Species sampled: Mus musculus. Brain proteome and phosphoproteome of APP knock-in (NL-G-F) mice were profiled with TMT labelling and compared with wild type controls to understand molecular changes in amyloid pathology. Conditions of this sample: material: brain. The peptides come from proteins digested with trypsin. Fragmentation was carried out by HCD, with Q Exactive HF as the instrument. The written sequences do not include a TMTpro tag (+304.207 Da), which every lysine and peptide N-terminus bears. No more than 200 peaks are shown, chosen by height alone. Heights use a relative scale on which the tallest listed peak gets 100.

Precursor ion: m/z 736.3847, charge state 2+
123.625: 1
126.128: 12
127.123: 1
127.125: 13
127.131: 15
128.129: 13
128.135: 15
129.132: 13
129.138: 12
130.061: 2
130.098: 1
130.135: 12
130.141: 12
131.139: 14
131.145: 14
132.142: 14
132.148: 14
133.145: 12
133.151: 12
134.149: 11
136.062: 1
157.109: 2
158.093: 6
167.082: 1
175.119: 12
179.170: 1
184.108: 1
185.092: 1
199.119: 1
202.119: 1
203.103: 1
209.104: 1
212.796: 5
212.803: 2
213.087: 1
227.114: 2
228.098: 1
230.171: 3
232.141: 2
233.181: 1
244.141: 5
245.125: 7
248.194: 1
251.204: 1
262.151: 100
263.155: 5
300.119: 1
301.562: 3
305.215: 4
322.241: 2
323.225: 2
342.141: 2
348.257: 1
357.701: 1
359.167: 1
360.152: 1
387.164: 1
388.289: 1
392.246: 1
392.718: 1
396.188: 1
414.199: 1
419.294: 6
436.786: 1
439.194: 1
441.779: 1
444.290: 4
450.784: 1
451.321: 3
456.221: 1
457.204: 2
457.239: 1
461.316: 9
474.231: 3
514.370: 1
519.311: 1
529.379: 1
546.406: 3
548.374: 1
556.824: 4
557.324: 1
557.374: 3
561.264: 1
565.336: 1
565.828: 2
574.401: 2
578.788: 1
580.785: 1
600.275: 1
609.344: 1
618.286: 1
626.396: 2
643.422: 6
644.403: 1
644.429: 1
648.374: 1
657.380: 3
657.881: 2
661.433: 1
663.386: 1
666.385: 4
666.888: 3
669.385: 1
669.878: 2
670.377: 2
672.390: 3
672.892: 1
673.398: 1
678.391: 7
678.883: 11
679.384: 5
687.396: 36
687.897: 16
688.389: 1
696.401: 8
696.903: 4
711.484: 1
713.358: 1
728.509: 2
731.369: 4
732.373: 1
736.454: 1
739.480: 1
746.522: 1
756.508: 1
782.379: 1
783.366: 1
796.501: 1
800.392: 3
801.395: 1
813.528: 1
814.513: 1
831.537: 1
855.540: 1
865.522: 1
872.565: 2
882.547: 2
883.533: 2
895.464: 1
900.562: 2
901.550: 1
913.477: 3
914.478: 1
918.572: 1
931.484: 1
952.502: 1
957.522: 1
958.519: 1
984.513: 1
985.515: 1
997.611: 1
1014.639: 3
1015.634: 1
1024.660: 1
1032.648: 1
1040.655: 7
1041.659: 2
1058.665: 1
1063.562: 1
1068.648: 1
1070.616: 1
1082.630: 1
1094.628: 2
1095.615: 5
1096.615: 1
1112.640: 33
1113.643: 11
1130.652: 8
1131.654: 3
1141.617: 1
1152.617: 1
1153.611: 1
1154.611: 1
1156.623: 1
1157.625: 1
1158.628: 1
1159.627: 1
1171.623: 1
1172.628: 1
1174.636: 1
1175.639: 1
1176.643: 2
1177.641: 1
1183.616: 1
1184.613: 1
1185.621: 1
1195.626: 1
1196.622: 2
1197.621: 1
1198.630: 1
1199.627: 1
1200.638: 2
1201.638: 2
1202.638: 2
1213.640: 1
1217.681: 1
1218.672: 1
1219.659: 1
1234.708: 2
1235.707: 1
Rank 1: RLS[Phospho]LGSPDSR
Assignment confidence: secure
Mods: phosphorylation on S3 | Elemental formula: C52[13C]7H104N17[15N]2O22P | Calculated monoisotopic mass: 1470.7516 Da | Intensity explained: 69% | Bond coverage: 8 of 9 | Organism: Mus musculus | Precursor neutral mass: 1470.755 Da | Order not fixed by the main ion series: P7-D8
Interpreted peaks:
* 262.151 = y2
* 687.396 = p-H3PO4 2+
* 1112.640 = b8-H3PO4
* 687.897 = p-H3PO4 2+ isotope
* 127.131 = reporter ion
* 128.135 = reporter ion
* 131.145 = reporter ion
* 132.142 = reporter ion
* 132.148 = reporter ion
* 131.139 = reporter ion
* 127.125 = reporter ion
* 128.129 = reporter ion
* 129.132 = reporter ion
* 130.135 = reporter ion
* 133.151 = reporter ion
* 175.119 = y1
* 129.138 = reporter ion
* 130.141 = reporter ion
* 126.128 = reporter ion
* 133.145 = reporter ion
* 134.149 = reporter ion
* 1113.643 = b8-H3PO4 isotope
* 461.316 = b1
* 245.125 = y2-NH3
* 643.422 = b3-H3PO4
* 158.093 = y1-NH3
* 244.141 = y2-H2O
* 263.155 = y2 isotope
* 556.824 = b8-H3PO4 2+
* 731.369 = y7
* 305.215 = tag ion
* 546.406 = a2
* 800.392 = y8-H3PO4
* 557.374 = b2-NH3
* 913.477 = y9-H3PO4
* 474.231 = y4
* 157.109 = y1-H2O
* 457.204 = y4-NH3
* 900.562 = b6-H3PO4
* 574.401 = b2
* 618.286 = y6
* 185.092 = int. SP
* 813.528 = b5-H3PO4
* 300.119 = int. SPD
* 557.324 = b8-H3PO4 2+ isotope
* 457.239 = y9-H3PO4 2+
* 213.087 = int. PD
* 997.611 = b7-H3PO4
* 756.508 = b4-H3PO4
* 914.478 = y9-H3PO4 isotope
* 456.221 = y4-H2O
* 732.373 = y7 isotope
* 561.264 = y5
* 600.275 = y6-H2O
* 360.152 = y3-NH3
* 127.123 = reporter ion
* 644.429 = b3-H3PO4 isotope
* 801.395 = y8-H3PO4 isotope
* 167.082 = int. SP-H2O
* 450.784 = b6-H3PO4 2+
* 713.358 = y7-H2O
* 359.167 = y3-H2O